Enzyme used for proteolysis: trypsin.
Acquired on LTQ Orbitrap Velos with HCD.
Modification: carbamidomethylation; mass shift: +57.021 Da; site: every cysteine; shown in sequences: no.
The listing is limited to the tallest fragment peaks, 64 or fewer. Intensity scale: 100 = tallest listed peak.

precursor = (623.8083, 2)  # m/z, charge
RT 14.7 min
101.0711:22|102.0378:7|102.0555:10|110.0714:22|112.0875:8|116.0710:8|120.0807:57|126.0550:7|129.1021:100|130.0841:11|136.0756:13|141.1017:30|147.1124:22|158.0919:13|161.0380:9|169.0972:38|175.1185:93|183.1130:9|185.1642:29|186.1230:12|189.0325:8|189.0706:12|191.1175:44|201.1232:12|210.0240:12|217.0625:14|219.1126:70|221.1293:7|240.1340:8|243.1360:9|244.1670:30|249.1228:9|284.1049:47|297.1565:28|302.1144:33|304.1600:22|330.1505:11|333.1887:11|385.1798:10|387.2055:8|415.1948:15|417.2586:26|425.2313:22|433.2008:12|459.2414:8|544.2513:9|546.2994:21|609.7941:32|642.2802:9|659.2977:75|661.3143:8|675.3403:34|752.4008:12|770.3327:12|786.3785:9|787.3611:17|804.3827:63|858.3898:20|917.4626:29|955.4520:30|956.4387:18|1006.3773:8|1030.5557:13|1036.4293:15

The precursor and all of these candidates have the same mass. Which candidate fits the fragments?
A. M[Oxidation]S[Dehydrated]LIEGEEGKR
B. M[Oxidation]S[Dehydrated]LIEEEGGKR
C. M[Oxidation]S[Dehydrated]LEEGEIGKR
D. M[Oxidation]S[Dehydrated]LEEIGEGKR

Answer: B, M[Oxidation]S[Dehydrated]LIEEEGGKR. Compare the matched b and y ions: 8 for A, 10 for B, 6 for C and 7 for D.

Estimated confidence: fairly high, 90%
Fragment assignments: 175.1185 y1; 417.2586 y4; 546.2994 y5; 675.3403 y6; 804.3827 y7; 917.4626 y8; 459.2414 y8++; 1030.5557 y9; 217.0625 b2; 330.1505 b3; 158.0919 y1-NH3; 786.3785 y7-H2O; 787.3611 y7-NH3; 189.0706 a2; 102.0555 E immonium; 112.0875 R-NH3 immonium